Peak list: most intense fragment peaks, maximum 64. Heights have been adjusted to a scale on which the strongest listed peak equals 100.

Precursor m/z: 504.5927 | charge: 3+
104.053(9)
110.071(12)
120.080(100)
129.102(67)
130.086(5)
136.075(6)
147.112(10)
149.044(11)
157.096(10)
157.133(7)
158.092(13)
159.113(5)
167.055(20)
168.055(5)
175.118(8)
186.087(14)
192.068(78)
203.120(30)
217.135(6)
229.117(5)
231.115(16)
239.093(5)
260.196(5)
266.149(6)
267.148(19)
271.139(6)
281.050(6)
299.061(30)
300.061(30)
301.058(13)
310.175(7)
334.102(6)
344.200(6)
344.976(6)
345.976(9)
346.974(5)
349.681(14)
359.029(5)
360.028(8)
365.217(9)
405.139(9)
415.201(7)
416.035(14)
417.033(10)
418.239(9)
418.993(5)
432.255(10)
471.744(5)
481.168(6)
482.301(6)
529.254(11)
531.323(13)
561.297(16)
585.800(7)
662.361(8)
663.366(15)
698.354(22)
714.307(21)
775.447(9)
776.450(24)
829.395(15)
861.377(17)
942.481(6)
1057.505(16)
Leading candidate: GVNAIDLMHESIGR
Posterior probability: 0.99
Other possibilities: none close
Modifications: none | Formula: C63H106N20O21S | Precursor error: +0.0 ppm | Bond coverage: 10 of 13 | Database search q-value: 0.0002
Annotated peaks: 175.118 y1, 432.255 y4, 561.297 y5, 698.354 y6, 349.681 y6^2, 829.395 y7, 415.201 y7^2, 942.481 y8, 471.744 y8^2, 1057.505 y9, 529.254 y9^2, 585.800 y10^2, 157.096 b2, 271.139 b3, 158.092 y1-17, 129.102 a2, 104.053 immonium M, 110.071 immonium H
Further peaks fit a co-eluting peptide: MVLMIVSGR, 2+, precursor 503.28. Ions: 231.115 b2, 344.200 b3, 418.239 y4, 531.323 y5, 662.361 y6, 775.447 y7

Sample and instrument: Enzyme: trypsin. These spectra were measured on Q Exactive HF.